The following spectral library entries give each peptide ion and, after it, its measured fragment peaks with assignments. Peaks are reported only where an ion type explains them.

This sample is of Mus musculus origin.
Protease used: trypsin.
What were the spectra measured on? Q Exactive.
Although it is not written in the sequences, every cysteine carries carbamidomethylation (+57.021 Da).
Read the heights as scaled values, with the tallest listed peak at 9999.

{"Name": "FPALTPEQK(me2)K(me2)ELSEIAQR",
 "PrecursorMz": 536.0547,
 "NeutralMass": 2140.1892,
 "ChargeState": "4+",
 "ms2": [[157.133, 1734, "internal-AL-CO"], [169.097, 2318, "internal-PA"], [175.119, 2688, "y1"], [185.128, 1701, "internal-AL"], [187.144, 550, "internal-LT-CO"], [215.138, 573, "internal-LT"], [217.133, 1350, "a2"], [245.128, 904, "b2"], [282.181, 881, "internal-PAL"], [286.176, 570, "internal-K(me2)E"], [374.213, 1060, "y3"], [383.228, 554, "internal-PALT"], [462.608, 3383, "y11 3+"], [487.301, 1576, "y4"], [499.287, 3698, "y17 4+"], [499.537, 4399, "y17 4+ iso1"], [537.973, 6332, "y13 3+"], [571.655, 3552, "y14 3+"], [609.350, 3589, "y15 3+"], [616.339, 467, "y5"], [629.379, 420, "y10 2+"], [633.029, 5590, "y16 3+"], [665.380, 1784, "y17 3+"], [684.900, 558, "y11-NH3 2+"], [693.408, 1518, "y11 2+"], [703.371, 843, "y6"], [757.929, 724, "y12 2+"], [797.455, 468, "y13-H2O 2+"], [797.948, 732, "y13-NH3 2+"], [806.456, 9999, "y13 2+"], [816.455, 888, "y7"], [856.979, 3191, "y14 2+"], [913.522, 1409, "y15 2+"], [945.500, 639, "y8"], [949.040, 821, "y16 2+"], [949.541, 1266, "y16 2+ iso1"], [1101.628, 568, "y9"]]}
Assignment confidence: probable, 90%